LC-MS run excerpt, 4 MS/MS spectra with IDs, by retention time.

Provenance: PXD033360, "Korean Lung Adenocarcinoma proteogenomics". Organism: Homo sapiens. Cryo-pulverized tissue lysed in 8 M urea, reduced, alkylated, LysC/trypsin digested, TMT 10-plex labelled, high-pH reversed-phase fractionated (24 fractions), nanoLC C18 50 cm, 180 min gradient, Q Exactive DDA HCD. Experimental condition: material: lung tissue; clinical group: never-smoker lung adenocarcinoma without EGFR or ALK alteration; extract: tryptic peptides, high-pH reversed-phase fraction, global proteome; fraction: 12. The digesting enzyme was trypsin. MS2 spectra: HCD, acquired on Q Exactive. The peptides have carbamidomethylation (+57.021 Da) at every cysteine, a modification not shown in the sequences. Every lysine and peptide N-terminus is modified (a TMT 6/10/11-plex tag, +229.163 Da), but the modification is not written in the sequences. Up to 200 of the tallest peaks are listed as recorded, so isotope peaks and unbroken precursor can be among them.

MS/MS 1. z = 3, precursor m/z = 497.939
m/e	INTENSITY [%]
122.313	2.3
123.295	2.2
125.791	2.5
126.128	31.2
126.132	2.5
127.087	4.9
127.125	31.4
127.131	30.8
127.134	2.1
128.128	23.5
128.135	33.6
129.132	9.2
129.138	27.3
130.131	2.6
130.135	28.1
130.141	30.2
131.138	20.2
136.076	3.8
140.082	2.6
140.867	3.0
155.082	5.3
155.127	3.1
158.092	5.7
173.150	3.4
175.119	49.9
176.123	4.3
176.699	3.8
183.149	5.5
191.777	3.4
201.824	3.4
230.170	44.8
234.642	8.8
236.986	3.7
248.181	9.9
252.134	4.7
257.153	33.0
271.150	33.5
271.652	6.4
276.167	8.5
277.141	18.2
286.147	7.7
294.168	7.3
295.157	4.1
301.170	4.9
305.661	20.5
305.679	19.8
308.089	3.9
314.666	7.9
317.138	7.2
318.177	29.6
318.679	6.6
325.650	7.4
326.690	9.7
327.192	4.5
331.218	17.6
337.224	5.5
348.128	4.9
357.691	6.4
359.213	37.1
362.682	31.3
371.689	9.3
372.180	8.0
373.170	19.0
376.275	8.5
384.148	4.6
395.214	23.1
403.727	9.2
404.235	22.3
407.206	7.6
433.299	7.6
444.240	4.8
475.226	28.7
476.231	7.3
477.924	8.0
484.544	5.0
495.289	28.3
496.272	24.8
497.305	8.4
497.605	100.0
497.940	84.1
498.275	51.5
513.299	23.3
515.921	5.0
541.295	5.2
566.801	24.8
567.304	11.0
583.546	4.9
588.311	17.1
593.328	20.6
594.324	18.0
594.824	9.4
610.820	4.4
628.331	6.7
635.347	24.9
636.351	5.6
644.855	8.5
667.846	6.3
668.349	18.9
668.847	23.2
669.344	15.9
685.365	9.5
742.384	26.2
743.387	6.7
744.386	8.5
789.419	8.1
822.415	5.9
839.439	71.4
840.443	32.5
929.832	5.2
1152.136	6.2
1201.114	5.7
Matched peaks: 126.128: tag reporter | 126.132: tag reporter | 127.087: int(PG-CO) | 127.125: tag reporter | 127.131: tag reporter | 127.134: tag reporter | 128.128: tag reporter | 128.135: tag reporter | 129.132: tag reporter | 129.138: tag reporter | 130.131: tag reporter | 130.135: tag reporter | 130.141: tag reporter | 131.138: tag reporter | 155.082: int(PG) | 158.092: y1-NH3 | 175.119: y1 | 176.123: y1 isotope | 230.170: whole tag | 252.134: int(PGP) | 294.168: int(HR) | 318.177: b3-NH3^2+ | 318.679: b3-NH3^2+ isotope | 326.690: b3^2+ | 327.192: b3^2+ isotope | 331.218: a1 | 359.213: b1 | 395.214: b5-NH3^2+ | 403.727: b5^2+ | 475.226: y4 | 476.231: y4 isotope | 496.272: b2 | 497.605: precursor^3+ | 497.940: precursor^3+ isotope | 498.275: precursor^3+ 2nd isotope | 566.801: y10^2+ | 567.304: y10^2+ isotope | 588.311: y5 | 594.324: b9^2+ | 594.824: b9^2+ isotope | 635.347: b3-NH3 | 636.351: b3-NH3 isotope | 685.365: y6 | 742.384: y7 | 743.387: y7 isotope | 789.419: b5-NH3 | 822.415: y8-NH3 | 839.439: y8 | 840.443: y8 isotope
Call: EHRPGPIGNER selected as M+1, 99%

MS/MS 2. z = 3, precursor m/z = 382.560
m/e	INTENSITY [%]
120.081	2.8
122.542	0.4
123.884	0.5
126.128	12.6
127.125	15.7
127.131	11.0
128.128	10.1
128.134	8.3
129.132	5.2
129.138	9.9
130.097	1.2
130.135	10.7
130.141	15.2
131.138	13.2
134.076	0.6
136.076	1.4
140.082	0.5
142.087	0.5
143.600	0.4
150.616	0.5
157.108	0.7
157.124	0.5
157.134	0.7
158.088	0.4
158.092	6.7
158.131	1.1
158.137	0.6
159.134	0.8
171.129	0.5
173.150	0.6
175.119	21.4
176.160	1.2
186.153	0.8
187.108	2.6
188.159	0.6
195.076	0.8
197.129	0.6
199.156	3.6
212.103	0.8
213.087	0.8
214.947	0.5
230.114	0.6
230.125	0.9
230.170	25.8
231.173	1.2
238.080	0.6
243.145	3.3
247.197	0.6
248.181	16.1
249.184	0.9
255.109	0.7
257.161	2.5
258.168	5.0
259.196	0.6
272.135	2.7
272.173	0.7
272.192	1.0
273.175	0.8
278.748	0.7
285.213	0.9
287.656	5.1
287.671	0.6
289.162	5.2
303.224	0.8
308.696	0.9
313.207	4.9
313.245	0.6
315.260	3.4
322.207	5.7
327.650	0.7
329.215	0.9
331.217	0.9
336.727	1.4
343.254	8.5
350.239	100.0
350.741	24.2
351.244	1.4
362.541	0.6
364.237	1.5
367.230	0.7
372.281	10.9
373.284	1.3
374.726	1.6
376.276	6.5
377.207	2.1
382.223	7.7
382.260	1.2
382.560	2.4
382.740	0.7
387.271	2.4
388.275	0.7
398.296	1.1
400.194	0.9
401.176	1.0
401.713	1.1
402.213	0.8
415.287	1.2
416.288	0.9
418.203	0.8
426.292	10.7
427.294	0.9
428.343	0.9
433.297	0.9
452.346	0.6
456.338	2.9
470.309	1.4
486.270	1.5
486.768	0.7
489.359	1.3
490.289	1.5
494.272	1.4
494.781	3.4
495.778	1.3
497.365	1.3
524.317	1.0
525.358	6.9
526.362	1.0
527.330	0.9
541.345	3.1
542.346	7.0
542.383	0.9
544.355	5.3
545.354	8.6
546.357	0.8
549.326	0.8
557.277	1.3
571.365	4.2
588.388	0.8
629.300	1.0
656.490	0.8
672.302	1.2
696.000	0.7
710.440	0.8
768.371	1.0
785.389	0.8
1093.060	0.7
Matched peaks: 126.128: tag reporter | 127.125: tag reporter | 127.131: tag reporter | 128.128: tag reporter | 128.134: tag reporter | 129.132: tag reporter | 129.138: tag reporter | 130.135: tag reporter | 130.141: tag reporter | 131.138: tag reporter | 157.108: y1-H2O | 158.092: y1-NH3 | 175.119: y1 | 230.170: whole tag | 231.173: whole tag isotope | 272.135: y2-NH3 | 287.656: y4^2+ | 289.162: y2 | 315.260: a1 | 343.254: b1 | 364.237: b4^2+ | 382.223: precursor^3+ | 382.560: precursor^3+ isotope | 400.194: y3-H2O | 401.176: y3-NH3 | 401.713: y6^2+ | 402.213: y6^2+ isotope | 418.203: y3 | 428.343: a2 | 456.338: b2 | 557.277: y4-NH3 | 571.365: b3 | 672.302: y5-NH3 | 710.440: b4-NH3 | 785.389: y6-NH3
Call: ILDRENR selected as M+1, 99%

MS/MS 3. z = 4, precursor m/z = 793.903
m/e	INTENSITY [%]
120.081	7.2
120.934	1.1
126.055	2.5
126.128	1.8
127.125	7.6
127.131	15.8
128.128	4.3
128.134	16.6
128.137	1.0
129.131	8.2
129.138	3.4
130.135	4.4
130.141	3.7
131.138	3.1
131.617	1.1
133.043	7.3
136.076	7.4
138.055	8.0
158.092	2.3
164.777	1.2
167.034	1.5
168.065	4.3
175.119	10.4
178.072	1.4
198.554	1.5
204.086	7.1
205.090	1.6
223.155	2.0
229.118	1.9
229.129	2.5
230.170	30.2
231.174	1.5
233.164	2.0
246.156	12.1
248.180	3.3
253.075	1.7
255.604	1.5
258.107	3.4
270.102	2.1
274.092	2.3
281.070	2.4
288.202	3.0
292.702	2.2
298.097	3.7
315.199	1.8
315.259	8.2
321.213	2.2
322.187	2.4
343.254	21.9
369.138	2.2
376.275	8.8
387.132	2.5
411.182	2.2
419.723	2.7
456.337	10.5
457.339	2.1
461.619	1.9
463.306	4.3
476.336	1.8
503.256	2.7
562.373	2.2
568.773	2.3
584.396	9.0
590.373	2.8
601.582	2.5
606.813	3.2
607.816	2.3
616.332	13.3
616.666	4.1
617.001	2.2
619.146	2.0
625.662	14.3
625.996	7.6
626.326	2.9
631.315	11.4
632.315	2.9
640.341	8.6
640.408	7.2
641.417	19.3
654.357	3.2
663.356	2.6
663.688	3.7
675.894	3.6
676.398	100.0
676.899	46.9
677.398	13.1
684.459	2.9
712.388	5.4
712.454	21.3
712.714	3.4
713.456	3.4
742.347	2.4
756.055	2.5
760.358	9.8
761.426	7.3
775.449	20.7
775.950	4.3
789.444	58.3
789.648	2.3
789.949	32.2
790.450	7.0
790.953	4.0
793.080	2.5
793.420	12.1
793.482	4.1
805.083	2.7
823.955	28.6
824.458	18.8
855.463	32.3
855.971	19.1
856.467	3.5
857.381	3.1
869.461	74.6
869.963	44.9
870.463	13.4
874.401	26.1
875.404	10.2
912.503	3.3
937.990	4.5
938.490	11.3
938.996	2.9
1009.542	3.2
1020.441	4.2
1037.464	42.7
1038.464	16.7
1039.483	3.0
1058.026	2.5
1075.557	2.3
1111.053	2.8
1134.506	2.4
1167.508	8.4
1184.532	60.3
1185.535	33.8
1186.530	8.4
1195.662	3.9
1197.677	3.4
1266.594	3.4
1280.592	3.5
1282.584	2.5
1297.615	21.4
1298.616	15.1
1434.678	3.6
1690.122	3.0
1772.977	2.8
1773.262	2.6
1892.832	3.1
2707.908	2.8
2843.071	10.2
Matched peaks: 120.081: Imm-F | 126.128: tag reporter | 127.125: tag reporter | 127.131: tag reporter | 128.128: tag reporter | 128.134: tag reporter | 128.137: tag reporter | 129.131: tag reporter | 129.138: tag reporter | 130.135: tag reporter | 130.141: tag reporter | 131.138: tag reporter | 133.043: Imm-C(cam) | 136.076: Imm-Y | 158.092: y1-NH3 | 175.119: y1 | 229.129: y2-NH3 | 230.170: whole tag | 231.174: whole tag isotope | 246.156: y2 | 258.107: int(EQ) | 270.102: int(CH-CO) | 298.097: int(CH) | 315.259: a1 | 343.254: b1 | 387.132: int(PEC) | 411.182: int(CHL) | 456.337: b2 | 457.339: b2 isotope | 503.256: y4 | 584.396: b3 | 590.373: b9^2+ | 625.662: b15^3+ | 625.996: b15^3+ isotope | 626.326: b15^3+ 2nd isotope | 631.315: y5 | 632.315: y5 isotope | 640.341: int(PTIRGD) | 641.417: b4 | 663.356: b16^3+ | 663.688: b16^3+ isotope | 676.398: b11^2+ | 676.899: b11^2+ isotope | 677.398: b11^2+ 2nd isotope | 684.459: a5 | 712.454: b5 | 713.456: b5 isotope | 742.347: y6-H2O | 760.358: y6 | 789.444: b13^2+ | 789.949: b13^2+ isotope | 790.450: b13^2+ 2nd isotope | 790.953: b13^2+ 3rd isotope | 857.381: y7-NH3 | 869.461: b14^2+ | 869.963: b14^2+ isotope | 870.463: b14^2+ 2nd isotope | 874.401: y7 | 875.404: y7 isotope | 937.990: b15^2+ | 938.490: b15^2+ isotope | 938.996: b15^2+ 2nd isotope | 1020.441: y8-NH3 | 1037.464: y8 | 1038.464: y8 isotope | 1167.508: y9-NH3 | 1184.532: y9 | 1185.535: y9 isotope | 1186.530: y9 2nd isotope | 1280.592: y10-NH3 | 1297.615: y10 | 1298.616: y10 isotope | 1434.678: y11
Call: LIQGAPTIRGDPECHLFYNEQQEAR selected as M+1, 99%

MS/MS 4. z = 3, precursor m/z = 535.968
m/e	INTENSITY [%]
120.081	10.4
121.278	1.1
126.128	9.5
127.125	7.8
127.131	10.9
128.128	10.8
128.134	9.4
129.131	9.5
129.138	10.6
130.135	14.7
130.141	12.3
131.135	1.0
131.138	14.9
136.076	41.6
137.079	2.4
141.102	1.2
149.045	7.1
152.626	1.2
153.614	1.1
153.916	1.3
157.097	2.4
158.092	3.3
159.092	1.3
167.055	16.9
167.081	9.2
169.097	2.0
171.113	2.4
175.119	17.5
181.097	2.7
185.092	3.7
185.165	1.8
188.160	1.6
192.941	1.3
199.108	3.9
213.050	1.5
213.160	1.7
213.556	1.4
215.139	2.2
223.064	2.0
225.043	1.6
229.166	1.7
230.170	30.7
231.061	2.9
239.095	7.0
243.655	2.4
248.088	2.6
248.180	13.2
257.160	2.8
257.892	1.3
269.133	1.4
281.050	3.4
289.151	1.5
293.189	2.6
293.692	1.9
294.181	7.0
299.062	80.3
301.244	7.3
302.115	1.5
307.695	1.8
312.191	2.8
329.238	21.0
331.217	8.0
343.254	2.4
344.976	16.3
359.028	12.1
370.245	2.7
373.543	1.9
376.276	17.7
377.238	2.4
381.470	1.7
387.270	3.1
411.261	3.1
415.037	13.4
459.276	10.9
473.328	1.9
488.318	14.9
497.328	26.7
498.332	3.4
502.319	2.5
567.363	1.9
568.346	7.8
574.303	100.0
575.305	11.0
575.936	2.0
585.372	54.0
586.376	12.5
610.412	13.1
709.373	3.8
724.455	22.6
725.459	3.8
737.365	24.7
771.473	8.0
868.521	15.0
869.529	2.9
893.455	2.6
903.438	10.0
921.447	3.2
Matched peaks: 126.128: tag reporter | 127.125: tag reporter | 127.131: tag reporter | 128.128: tag reporter | 128.134: tag reporter | 129.131: tag reporter | 129.138: tag reporter | 130.135: tag reporter | 130.141: tag reporter | 131.135: tag reporter | 131.138: tag reporter | 136.076: Imm-Y | 137.079: Imm-Y isotope | 157.097: int(PS-CO) | 158.092: y1-NH3 | 167.081: int(PS-H2O) | 171.113: int(PT-CO) | 175.119: y1 | 181.097: int(PT-H2O) | 185.092: int(PS) | 185.165: int(LV-CO) | 199.108: int(PT) | 213.160: int(LV) | 215.139: int(TL) | 230.170: whole tag | 257.160: y2-NH3 | 293.189: y5^2+ | 293.692: y5^2+ isotope | 294.181: int(PTL-H2O) | 312.191: int(PTL) | 331.217: b1 | 370.245: y3-NH3 | 377.238: y7-H2O^2+ | 387.270: y3 | 411.261: int(VPTL) | 459.276: b2 | 488.318: y4 | 567.363: y5-H2O | 568.346: y5-NH3 | 574.303: b3 | 575.305: b3 isotope | 585.372: y5 | 586.376: y5 isotope | 709.373: a4 | 737.365: b4 | 771.473: y7 | 868.521: y8 | 869.529: y8 isotope | 893.455: a6 | 903.438: b6-H2O | 921.447: b6
Call: TQDYPSVPTLVR selected as M+1, 99%